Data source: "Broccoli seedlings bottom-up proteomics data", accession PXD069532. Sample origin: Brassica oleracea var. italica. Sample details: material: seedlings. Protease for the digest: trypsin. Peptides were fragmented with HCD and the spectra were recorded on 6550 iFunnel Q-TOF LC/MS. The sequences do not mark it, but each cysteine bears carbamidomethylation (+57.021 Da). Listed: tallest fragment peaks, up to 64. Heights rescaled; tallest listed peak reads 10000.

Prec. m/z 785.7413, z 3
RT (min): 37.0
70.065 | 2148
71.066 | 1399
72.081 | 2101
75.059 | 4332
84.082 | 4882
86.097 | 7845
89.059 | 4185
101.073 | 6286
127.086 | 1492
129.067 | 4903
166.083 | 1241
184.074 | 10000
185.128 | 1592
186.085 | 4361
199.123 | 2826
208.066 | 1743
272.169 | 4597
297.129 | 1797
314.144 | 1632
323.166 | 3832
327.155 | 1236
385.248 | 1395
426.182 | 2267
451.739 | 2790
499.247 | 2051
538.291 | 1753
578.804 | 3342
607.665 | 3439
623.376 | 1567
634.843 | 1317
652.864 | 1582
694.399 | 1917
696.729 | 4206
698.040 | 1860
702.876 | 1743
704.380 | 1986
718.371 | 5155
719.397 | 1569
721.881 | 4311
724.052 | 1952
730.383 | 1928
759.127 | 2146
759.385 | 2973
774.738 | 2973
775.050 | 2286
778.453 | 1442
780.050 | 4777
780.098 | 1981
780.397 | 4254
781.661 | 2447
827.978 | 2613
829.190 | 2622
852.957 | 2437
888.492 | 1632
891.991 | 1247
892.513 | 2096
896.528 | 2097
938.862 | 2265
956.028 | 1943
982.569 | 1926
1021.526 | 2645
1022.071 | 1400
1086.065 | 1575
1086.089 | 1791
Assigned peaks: {"y2 +PR": 272.169, "y3 +L": 385.248, "y6 +ATH": 694.399, "y12++": 721.881, "y13++ +I": 778.453, "y14++ +V": 827.978, "y15++ +Q": 891.991, "y16++ +Q": 956.028, "y17++ +M": 1021.526, "y18+++ +Q": 724.052, "b2 +GQ": 186.085, "b3 +Q": 314.144, "b10++": 578.804, "imm. P": 70.065, "imm. V": 72.081, "imm. L/I": 86.097}
Candidate peptides: {"GQQMQQVISRIYQTATHLPR": "almost certain, 99%"}
Modifications: none
Molecular formula: C101H167N33O30S
Calculated monoisotopic mass: 2354.2277 Da
Precursor error: -10.9 ppm
Share of listed intensity explained: 26%
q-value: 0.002
From protein: Bifunctional inhibitor/plant lipid transfer protein/seed storage helical domain-containing protein (BOLC3T13500H, A0A3P6A066)
Location: 145-164
Organism: Brassica oleracea
Neutral mass: 2354.202 Da
Order taken from the database: G1-Q2, S9-R10, I11-T14, A15-H17, P19-R20